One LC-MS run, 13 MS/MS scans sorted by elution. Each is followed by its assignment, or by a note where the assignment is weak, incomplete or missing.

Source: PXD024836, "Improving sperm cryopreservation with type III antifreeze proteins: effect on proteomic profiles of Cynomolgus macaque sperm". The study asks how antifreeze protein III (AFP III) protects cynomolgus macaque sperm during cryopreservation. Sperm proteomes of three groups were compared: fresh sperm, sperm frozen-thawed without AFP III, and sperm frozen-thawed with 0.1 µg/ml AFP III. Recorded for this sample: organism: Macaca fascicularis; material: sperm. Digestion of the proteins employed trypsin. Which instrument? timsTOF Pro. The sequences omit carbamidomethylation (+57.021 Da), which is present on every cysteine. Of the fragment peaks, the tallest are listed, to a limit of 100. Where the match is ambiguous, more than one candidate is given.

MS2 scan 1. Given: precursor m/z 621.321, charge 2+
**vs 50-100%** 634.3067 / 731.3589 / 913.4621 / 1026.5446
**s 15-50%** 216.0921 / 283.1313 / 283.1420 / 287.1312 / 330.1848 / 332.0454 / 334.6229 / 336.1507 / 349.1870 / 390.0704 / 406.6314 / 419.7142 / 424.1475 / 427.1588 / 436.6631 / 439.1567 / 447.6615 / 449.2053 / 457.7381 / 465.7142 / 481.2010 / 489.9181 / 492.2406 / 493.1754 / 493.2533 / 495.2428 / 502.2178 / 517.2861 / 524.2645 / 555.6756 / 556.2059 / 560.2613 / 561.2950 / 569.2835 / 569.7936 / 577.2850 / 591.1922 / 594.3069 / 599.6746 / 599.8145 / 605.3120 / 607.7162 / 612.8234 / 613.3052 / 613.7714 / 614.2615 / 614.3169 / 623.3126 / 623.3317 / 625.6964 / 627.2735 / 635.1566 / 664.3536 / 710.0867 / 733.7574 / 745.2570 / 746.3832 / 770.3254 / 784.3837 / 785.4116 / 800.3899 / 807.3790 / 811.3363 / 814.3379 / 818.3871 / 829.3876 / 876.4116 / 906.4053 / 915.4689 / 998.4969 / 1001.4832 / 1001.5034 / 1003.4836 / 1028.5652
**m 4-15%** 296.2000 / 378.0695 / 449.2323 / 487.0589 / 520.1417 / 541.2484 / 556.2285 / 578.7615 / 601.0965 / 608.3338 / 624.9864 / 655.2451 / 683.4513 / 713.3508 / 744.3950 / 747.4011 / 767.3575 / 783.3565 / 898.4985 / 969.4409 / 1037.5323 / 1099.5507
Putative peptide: SQLLS[Dehydrated]PGQTSNK
Chance of being right: 0.90
Fragment ions: 216.0921 is b2; 287.1312 is internal-GQT; 449.2323 is y4; 560.2613 is y5-NH3; 577.2850 is y5; 608.3338 is b6; 634.3067 is y6; 713.3508 is y7-H2O; 731.3589 is y7; 783.3565 is y8-NH3; 913.4621 is y9; 1026.5446 is y10

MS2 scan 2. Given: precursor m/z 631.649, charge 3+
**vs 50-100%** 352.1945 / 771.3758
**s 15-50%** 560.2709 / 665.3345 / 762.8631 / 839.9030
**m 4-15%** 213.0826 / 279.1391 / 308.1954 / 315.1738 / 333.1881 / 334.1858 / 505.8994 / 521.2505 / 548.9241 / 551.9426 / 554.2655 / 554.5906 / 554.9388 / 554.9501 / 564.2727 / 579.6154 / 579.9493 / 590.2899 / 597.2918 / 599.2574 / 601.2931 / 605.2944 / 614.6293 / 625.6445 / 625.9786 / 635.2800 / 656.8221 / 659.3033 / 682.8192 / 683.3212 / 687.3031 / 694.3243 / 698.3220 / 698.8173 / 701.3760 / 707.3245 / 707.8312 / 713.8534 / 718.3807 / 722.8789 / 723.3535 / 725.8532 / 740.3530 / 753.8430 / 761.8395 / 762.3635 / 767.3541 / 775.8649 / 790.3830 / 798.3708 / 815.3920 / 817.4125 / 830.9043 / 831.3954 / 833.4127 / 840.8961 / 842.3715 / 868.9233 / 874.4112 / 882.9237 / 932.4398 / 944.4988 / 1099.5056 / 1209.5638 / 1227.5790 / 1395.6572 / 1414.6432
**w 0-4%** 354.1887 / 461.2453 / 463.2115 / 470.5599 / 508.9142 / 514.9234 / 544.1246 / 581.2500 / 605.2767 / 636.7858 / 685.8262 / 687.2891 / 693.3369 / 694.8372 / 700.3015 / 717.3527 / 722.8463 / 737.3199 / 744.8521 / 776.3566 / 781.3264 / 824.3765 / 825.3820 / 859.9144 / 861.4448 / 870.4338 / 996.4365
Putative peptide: TLHPDLGT[Dehydrated]DKDKEQWK
Chance of being right: 0.45
Could also be: TLHPDLGTDKD[Dehydrated]KEQWK (0.25); TLHPDLGTD[Dehydrated]KDKEQWK (0.20)
The site of the modification is ambiguous.
Fragment ions for the first candidate: 333.1881 is y2; 334.1858 is b3-H2O; 352.1945 is b3; 461.2453 is y3; 560.2709 is y14^3+; 564.2727 is b5; 581.2500 is internal-PDLGT[Dehydrated]D; 590.2899 is y4; 625.6445 is precursor-H2O^3+; 625.9786 is precursor-NH3^3+; 656.8221 is y11-NH3^2+; 665.3345 is y11^2+; 713.8534 is y12-H2O^2+; 718.3807 is y5; 722.8463 is y12^2+; 762.3635 is y13-H2O^2+; 762.8631 is y13-NH3^2+; 771.3758 is y13^2+; 815.3920 is y6-H2O; 817.4125 is b8; 830.9043 is y14-H2O^2+; 831.3954 is y14-NH3^2+; 833.4127 is y6; 839.9030 is y14^2+; 932.4398 is b9

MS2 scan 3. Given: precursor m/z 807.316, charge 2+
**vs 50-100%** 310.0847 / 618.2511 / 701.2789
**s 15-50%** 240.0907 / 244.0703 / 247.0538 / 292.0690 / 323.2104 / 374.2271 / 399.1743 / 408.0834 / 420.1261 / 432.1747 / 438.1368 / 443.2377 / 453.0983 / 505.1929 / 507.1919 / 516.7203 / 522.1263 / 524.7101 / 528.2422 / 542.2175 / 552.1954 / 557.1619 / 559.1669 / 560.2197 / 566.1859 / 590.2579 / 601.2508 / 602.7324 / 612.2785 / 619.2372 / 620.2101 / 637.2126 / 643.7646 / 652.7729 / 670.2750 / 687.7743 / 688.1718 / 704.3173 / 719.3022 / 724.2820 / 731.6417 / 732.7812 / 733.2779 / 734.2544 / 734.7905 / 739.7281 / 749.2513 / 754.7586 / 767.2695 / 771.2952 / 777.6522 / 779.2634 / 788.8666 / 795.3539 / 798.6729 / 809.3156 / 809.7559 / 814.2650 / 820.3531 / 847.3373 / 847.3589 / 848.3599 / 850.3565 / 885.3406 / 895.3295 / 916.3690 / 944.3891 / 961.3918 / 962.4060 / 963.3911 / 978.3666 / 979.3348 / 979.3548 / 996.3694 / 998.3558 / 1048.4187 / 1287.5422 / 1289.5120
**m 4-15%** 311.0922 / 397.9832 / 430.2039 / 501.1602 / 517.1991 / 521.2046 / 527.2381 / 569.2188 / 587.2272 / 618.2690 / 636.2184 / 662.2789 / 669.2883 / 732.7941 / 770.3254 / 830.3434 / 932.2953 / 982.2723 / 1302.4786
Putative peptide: GEGTCITQNSQQCM
Chance of being right: 0.80
Fragment ions: 310.0847 is y2; 438.1368 is y3; 618.2511 is b6; 636.2184 is y5-NH3; 701.2789 is b7-H2O; 719.3022 is b7; 749.2513 is y6-H2O; 767.2695 is y6; 830.3434 is b8-NH3; 847.3589 is b8; 895.3295 is y7; 961.3918 is b9; 978.3666 is y8-H2O; 979.3548 is y8-NH3; 996.3694 is y8; 1048.4187 is b10

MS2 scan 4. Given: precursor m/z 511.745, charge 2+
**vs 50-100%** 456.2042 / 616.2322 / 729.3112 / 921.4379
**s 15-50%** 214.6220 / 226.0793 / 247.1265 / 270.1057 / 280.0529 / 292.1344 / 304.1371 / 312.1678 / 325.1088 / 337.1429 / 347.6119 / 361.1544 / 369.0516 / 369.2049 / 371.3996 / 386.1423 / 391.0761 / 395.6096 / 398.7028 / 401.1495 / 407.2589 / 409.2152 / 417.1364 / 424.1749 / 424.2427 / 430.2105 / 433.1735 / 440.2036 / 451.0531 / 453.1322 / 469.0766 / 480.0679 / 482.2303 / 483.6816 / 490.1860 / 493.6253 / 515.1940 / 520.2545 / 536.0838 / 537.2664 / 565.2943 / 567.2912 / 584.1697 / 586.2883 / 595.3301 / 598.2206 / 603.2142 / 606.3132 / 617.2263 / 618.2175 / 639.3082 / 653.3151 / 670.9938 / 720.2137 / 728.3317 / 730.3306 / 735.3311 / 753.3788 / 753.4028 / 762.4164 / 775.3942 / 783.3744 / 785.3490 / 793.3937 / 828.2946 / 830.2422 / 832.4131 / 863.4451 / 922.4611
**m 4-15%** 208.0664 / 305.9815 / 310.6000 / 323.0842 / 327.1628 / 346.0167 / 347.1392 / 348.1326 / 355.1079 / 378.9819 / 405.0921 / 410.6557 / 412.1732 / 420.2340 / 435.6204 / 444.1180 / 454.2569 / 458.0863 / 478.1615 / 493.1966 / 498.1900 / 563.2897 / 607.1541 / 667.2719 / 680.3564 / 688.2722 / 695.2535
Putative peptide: T[Dehydrated]EGSVCLFK
Chance of being right: 0.35
Could also be: TE[Dehydrated]GSVCLFK (0.30); TEGS[Dehydrated]VCLFK (0.10)
The site of the modification is ambiguous.
Fragment ions for the first candidate: 270.1057 is b3; 407.2589 is y3; 456.2042 is b5; 520.2545 is internal-VCLF; 567.2912 is y4; 598.2206 is b6-H2O; 616.2322 is b6; 729.3112 is b7; 753.3788 is y6; 793.3937 is y7-NH3; 921.4379 is y8-H2O

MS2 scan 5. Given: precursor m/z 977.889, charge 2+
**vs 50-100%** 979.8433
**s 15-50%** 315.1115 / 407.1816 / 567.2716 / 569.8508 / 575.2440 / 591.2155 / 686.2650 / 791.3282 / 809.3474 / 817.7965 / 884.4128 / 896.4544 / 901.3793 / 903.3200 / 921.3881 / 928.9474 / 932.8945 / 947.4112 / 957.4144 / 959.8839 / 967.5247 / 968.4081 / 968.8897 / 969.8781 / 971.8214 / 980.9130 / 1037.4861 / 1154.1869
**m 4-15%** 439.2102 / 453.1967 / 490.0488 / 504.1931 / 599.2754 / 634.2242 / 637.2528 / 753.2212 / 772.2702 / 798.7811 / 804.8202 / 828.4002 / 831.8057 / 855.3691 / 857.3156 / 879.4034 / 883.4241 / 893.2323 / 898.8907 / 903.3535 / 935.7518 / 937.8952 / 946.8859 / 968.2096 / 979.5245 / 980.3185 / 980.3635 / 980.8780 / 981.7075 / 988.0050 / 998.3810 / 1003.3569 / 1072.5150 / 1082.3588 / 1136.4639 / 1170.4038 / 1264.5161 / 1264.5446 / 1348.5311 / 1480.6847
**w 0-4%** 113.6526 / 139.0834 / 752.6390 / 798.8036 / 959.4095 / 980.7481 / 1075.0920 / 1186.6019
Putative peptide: CPGSTMGYM[Oxidation]AQSTQYEK
Chance of being right: 0.45
Fragment ions: 315.1115 is b3; 439.2102 is y3; 567.2716 is y4; 634.2242 is b6; 883.4241 is y7; 968.8897 is precursor-H2O^2+; 1037.4861 is y9-CH4SO; 1264.5446 is y10

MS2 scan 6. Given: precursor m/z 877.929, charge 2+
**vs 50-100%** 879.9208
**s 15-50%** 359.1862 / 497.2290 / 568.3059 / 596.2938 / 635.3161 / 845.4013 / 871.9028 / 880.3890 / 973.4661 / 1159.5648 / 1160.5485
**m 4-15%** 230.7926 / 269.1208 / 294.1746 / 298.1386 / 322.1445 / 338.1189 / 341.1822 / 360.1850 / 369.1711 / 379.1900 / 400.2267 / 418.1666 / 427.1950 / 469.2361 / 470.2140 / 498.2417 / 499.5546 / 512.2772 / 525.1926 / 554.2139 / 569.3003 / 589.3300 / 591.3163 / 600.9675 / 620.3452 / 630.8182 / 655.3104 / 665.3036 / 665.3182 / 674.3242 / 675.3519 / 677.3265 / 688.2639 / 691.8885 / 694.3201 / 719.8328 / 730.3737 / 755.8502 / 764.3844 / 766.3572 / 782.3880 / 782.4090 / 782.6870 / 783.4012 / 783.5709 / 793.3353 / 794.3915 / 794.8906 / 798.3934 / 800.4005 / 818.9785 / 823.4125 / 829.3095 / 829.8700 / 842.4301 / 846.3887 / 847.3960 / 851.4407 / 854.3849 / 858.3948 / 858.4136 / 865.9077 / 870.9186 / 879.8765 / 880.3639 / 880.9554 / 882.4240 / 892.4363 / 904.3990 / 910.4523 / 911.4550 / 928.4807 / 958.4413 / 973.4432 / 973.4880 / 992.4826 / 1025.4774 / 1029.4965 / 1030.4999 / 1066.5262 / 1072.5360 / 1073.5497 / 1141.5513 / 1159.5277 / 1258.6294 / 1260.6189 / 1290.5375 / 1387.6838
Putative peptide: APEAQVSVQPNFQPDK
Chance of being right: 0.99
Fragment ions: 298.1386 is b3; 341.1822 is y3-H2O; 359.1862 is y3; 369.1711 is b4; 469.2361 is y4-H2O; 470.2140 is y4-NH3; 497.2290 is b5; 568.3059 is a6; 596.2938 is b6; 665.3182 is b7-H2O; 764.3844 is b8-H2O; 782.4090 is b8; 842.4301 is y15^2+; 845.4013 is y7; 892.4363 is b9-H2O; 910.4523 is b9; 973.4661 is y8; 1072.5360 is y9; 1141.5513 is y10-H2O; 1159.5648 is y10; 1258.6294 is y11

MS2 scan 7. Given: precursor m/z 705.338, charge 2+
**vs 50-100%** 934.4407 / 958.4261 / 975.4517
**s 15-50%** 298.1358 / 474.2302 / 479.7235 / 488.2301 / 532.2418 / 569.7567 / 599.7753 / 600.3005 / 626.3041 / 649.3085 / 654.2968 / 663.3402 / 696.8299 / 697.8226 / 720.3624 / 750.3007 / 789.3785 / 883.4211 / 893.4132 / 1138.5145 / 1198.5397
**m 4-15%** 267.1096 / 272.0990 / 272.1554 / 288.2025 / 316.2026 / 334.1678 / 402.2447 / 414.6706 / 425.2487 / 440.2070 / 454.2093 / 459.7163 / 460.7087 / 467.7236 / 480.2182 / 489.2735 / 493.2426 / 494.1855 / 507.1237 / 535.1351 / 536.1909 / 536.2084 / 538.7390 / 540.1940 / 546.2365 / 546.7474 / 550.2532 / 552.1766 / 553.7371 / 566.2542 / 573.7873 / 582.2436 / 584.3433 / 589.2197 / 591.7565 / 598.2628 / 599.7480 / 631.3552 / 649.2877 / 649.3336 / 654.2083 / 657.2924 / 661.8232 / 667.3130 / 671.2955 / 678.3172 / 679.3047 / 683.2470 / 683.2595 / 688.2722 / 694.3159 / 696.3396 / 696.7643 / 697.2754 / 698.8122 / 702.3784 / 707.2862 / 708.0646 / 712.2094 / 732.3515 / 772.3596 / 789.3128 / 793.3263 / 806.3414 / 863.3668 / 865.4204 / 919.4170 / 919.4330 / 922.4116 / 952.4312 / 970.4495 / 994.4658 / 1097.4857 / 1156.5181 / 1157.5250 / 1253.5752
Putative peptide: unknown

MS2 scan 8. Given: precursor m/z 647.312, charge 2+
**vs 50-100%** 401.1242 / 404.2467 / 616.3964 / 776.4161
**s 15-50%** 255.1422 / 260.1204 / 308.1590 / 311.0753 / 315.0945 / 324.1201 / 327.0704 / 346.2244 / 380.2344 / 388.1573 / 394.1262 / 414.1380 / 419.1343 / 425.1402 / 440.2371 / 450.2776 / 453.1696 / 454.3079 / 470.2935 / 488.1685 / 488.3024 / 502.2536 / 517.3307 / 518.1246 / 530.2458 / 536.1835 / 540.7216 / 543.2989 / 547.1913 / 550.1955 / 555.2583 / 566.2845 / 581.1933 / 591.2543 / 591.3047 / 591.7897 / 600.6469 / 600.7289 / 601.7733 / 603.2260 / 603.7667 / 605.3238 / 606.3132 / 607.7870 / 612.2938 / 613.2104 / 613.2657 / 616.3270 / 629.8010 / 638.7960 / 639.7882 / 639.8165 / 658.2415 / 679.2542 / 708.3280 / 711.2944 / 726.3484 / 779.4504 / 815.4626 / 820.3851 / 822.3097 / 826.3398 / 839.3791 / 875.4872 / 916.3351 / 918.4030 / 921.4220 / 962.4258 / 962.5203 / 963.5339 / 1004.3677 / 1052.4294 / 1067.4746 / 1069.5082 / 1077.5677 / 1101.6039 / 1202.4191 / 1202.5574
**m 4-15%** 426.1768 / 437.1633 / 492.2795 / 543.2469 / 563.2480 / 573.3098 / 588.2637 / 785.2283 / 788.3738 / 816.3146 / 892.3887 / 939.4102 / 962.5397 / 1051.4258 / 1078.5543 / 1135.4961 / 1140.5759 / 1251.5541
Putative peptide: TDDSVCVLGISK
Chance of being right: 0.99
Fragment ions: 401.1242 is b4-H2O; 404.2467 is y4; 419.1343 is b4; 517.3307 is y5; 616.3964 is y6; 638.7960 is precursor-NH3^2+; 776.4161 is y7; 875.4872 is y8; 962.5397 is y9; 1077.5677 is y10

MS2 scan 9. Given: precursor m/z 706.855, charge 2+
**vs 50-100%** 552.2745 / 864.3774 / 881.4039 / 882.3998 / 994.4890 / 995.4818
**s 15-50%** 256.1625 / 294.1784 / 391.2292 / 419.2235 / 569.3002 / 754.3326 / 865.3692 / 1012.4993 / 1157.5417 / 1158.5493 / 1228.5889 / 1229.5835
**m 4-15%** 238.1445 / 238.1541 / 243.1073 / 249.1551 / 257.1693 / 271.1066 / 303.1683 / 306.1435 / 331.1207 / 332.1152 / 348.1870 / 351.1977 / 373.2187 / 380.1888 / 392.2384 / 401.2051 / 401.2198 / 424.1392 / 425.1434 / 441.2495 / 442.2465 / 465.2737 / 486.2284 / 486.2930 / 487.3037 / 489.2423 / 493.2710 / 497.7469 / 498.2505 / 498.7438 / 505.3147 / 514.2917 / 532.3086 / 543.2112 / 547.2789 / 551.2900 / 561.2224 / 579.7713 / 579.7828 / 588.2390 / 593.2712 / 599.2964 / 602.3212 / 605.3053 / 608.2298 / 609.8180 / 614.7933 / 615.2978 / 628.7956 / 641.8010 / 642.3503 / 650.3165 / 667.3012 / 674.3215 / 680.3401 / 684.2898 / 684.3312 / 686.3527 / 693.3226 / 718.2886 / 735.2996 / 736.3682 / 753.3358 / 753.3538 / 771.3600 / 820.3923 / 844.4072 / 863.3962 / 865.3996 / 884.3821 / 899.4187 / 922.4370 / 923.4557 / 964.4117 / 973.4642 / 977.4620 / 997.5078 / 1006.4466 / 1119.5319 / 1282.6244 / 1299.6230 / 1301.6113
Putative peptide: no peptide assigned

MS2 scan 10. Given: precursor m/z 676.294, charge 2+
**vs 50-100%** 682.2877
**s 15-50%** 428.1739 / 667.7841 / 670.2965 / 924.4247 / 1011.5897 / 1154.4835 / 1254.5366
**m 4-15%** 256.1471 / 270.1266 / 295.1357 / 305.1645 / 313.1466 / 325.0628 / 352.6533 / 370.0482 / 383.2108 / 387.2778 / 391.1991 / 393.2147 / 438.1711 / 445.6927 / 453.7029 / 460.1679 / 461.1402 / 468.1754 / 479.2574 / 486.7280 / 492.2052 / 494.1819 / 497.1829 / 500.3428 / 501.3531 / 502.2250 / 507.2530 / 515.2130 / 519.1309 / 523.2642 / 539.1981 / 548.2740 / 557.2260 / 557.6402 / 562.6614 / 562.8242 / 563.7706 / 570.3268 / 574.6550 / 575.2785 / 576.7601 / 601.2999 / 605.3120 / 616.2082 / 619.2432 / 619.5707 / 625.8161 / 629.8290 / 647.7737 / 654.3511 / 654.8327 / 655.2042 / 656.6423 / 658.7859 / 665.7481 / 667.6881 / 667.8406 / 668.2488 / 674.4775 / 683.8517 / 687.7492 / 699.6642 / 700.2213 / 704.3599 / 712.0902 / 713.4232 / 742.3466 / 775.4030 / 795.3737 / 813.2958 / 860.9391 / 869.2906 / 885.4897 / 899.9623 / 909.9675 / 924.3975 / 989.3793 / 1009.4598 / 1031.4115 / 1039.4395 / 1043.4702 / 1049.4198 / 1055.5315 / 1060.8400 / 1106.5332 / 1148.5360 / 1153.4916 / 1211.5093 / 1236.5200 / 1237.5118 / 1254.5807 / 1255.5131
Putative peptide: PTNDEICEAFR
Chance of being right: 0.99
Fragment ions: 295.1357 is b3-H2O; 305.1645 is y2-NH3; 313.1466 is b3; 393.2147 is y3; 428.1739 is b4; 453.7029 is y7-H2O^2+; 539.1981 is b5-H2O; 557.2260 is b5; 619.2432 is y10-NH3^2+; 667.7841 is precursor-NH3^2+; 670.2965 is b6; 682.2877 is y5; 795.3737 is y6; 813.2958 is b7-NH3; 924.4247 is y7; 1039.4395 is y8; 1153.4916 is y9; 1236.5200 is y10-H2O; 1237.5118 is y10-NH3; 1254.5366 is y10

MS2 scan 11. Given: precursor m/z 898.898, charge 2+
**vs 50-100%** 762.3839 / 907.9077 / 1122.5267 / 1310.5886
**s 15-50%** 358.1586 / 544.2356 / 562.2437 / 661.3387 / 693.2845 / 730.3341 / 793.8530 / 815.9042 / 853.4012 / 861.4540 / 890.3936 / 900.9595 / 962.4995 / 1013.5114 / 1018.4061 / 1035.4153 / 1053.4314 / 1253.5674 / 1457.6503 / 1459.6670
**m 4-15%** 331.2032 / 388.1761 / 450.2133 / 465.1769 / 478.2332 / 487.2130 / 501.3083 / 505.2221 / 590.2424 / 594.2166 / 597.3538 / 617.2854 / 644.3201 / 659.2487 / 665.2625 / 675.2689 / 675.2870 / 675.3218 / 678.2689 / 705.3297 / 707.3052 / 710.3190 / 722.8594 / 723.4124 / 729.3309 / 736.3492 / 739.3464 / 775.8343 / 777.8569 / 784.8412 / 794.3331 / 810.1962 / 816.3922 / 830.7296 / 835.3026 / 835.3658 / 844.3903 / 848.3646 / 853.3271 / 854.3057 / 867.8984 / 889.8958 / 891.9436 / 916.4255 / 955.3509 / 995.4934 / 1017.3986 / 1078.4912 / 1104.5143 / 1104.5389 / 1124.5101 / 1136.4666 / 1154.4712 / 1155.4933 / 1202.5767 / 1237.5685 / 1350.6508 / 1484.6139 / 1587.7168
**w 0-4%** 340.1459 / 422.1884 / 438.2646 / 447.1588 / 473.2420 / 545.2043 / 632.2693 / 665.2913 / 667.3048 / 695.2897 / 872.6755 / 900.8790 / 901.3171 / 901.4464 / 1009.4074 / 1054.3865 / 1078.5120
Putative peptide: [Glu->pyro-Glu]-EVEFGMCTVTCGIGVR
Chance of being right: 0.70
Fragment ions: 331.2032 is y3; 340.1459 is b3; 465.1769 is internal-EFGM; 473.2420 is y9-NH3^2+; 487.2130 is b4; 501.3083 is y5; 544.2356 is b5; 661.3387 is y6; 675.2689 is b6; 729.3309 is y13^2+; 762.3839 is y7; 784.8412 is y14-H2O^2+; 793.8530 is y14^2+; 835.3026 is b7; 861.4540 is y8; 889.8958 is precursor-H2O^2+; 890.3936 is precursor-NH3^2+; 962.4995 is y9; 1017.3986 is b9-H2O; 1035.4153 is b9; 1104.5143 is y10-H2O; 1122.5267 is y10; 1136.4666 is b10; 1253.5674 is y11; 1310.5886 is y12; 1457.6503 is y13

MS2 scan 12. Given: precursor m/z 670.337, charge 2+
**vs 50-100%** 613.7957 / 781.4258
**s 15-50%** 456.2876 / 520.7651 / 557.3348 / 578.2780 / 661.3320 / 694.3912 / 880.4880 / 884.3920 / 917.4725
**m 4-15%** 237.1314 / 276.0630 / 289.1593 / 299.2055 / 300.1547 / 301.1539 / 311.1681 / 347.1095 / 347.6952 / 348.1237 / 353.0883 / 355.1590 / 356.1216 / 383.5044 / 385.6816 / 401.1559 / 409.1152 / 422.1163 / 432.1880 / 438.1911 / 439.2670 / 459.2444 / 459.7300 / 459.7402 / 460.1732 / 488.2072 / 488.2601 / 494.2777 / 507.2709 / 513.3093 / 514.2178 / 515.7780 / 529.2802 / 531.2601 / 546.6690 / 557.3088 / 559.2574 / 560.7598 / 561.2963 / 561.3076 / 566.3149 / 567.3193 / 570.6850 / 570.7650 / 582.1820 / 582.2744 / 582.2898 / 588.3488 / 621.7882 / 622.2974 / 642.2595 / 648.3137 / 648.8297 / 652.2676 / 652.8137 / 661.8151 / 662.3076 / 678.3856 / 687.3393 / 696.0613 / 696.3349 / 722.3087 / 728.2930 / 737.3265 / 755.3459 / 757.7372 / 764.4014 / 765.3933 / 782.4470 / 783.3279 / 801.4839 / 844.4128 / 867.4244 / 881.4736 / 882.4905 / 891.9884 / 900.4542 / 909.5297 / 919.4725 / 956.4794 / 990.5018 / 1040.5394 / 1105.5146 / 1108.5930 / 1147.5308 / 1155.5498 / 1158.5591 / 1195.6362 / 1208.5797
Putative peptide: IADCVSHTPALR
Chance of being right: 0.99
Fragment ions: 276.0630 is internal-DC; 300.1547 is b3; 347.6952 is y6^2+; 439.2670 is y4-NH3; 456.2876 is y4; 520.7651 is y9^2+; 557.3348 is y5; 559.2574 is b5; 578.2780 is y10^2+; 613.7957 is y11^2+; 661.3320 is precursor-H2O^2+; 661.8151 is precursor-NH3^2+; 694.3912 is y6; 755.3459 is a7; 764.4014 is y7-NH3; 781.4258 is y7; 783.3279 is b7; 880.4880 is y8; 884.3920 is b8; 1040.5394 is y9; 1147.5308 is b11-H2O; 1155.5498 is y10; 1208.5797 is y11-H2O

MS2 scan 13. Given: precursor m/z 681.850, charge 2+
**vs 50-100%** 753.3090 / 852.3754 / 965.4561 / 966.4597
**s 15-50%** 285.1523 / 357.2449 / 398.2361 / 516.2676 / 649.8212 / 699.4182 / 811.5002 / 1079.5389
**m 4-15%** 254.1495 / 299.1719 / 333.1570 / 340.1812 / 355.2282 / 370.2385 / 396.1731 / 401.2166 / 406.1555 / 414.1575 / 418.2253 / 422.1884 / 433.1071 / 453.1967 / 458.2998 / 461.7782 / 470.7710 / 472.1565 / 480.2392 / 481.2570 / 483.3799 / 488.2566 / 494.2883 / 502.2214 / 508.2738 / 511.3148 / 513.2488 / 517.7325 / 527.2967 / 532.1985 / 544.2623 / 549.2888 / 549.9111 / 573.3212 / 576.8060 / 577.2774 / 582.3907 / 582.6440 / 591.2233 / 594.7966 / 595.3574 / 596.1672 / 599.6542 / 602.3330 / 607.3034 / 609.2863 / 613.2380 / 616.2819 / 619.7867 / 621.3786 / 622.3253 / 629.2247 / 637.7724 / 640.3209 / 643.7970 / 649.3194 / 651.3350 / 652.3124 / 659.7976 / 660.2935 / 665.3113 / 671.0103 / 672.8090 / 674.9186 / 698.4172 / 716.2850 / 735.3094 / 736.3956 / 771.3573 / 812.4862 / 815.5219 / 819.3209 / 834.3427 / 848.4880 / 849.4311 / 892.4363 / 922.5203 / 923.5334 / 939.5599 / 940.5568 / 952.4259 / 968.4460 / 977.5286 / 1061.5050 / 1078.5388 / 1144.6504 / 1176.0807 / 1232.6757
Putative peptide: MSGFQ[Deamidated]INLNPLK
Chance of being right: 0.55
Fragment ions: 357.2449 is y3; 470.7710 is y8^2+; 698.4172 is y6; 811.5002 is y7; 892.4363 is b8; 923.5334 is y8-NH3; 940.5568 is y8; 1144.6504 is y10